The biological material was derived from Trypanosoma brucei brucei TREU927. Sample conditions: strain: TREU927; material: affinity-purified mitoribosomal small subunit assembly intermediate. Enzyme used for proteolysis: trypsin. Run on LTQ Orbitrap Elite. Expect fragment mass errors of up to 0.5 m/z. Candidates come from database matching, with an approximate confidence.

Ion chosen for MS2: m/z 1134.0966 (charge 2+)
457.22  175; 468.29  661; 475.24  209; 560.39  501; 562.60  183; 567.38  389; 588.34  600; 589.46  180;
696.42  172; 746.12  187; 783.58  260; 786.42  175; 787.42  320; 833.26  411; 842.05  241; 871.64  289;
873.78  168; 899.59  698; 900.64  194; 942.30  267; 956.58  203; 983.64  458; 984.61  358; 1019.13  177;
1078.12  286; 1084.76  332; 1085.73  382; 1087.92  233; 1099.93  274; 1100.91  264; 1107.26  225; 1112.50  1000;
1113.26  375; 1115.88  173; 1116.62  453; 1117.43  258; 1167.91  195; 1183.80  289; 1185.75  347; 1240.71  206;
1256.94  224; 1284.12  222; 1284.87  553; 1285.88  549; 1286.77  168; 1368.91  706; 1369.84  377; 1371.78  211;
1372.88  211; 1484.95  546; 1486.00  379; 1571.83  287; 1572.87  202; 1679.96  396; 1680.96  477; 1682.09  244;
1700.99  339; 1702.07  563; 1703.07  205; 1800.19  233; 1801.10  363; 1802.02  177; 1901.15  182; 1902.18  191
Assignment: RSSSGLPTIGQTVSLSEVTYGK
Confidence: 99%
Modified residues: none
Chemical formula: C97H163N27O35
Theoretical neutral mass: 2266.1805 Da
Explained intensity: 59%
Organism: Trypanosoma brucei
Observed mass: 2266.179 Da
Order not fixed by the main ion series: R1-G5, P7-T8, Y20-K22
Fragment ions:
y(13)	1368.91
b(9)	899.59
y(4)	468.29
b(6)	588.34
b(13)	1284.87
b(13) isotope	1285.88
b(15)	1484.95
a(6)	560.39
y(16) isotope	1680.96
y(9)	983.64
y(16)	1679.96
y(5)	567.38
b(15) isotope	1486.00
y(13) isotope	1369.84
y(9) isotope	984.61
b(12)	1185.75
b(17)	1700.99
b(11)	1084.76
a(9)	871.64
y(11)	1183.80
b(16)	1571.83
y(7)	783.58
b(18)	1800.19
b(14)	1371.78
b(14) isotope	1372.88
b(5)	475.24
b(10)	956.58
b(16) isotope	1572.87
b(9) isotope	900.64
b(19) isotope	1902.18
b(19)	1901.15
b(6) isotope	589.46
b(5)-H2O	457.22
b(8)	786.42
y(6)	696.42